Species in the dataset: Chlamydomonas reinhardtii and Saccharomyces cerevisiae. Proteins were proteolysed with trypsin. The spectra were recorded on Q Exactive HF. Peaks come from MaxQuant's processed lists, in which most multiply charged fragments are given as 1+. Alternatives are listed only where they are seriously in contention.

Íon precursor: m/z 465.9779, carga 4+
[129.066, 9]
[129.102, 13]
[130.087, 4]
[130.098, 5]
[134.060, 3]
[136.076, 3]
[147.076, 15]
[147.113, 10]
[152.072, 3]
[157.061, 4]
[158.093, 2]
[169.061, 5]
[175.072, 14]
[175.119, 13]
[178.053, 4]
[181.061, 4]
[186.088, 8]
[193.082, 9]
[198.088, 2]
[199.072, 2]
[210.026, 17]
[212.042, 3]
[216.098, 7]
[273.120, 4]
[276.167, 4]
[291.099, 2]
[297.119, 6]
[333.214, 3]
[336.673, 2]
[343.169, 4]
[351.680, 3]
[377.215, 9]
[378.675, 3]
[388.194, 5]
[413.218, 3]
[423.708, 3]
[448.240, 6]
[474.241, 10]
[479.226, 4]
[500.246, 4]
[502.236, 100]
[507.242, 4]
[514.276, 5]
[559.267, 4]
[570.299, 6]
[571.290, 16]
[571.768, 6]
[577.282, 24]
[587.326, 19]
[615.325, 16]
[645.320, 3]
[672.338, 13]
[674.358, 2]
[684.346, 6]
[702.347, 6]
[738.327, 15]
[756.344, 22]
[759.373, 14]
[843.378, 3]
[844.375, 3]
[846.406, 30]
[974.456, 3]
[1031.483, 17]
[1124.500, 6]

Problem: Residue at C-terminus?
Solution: Arginine, R.

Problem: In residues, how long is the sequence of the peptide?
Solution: Peptide length = 18 residues.

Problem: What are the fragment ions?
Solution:
  175.119 y1
  276.167 y2
  377.215 y3
  514.276 y4
  571.290 y5
  672.338 y6
  336.673 y6(2+)
  759.373 y7
  846.406 y8
  423.708 y8(2+)
  974.456 y9
  1031.483 y10
  388.194 b4
  502.236 b5
  615.325 b6
  702.347 b7
  351.680 b7(2+)
  158.093 y1-17
  479.226 y9-17(2+)
  507.242 y10-18(2+)
  571.768 y11-17(2+)
  844.375 y17-17(2+)
  186.088 b4-17(2+)
  684.346 b7-18
  343.169 b7-17(2+)
  474.241 a5
  587.326 a6
  674.358 a7
  147.076 int SS-28
  157.061 int SS-18
  175.072 int SS
  198.088 int SQ-18
  216.098 int SQ
  273.120 int SQG

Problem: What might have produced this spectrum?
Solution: RSGSNISQGQSSTGHTTR
Confidence: 99%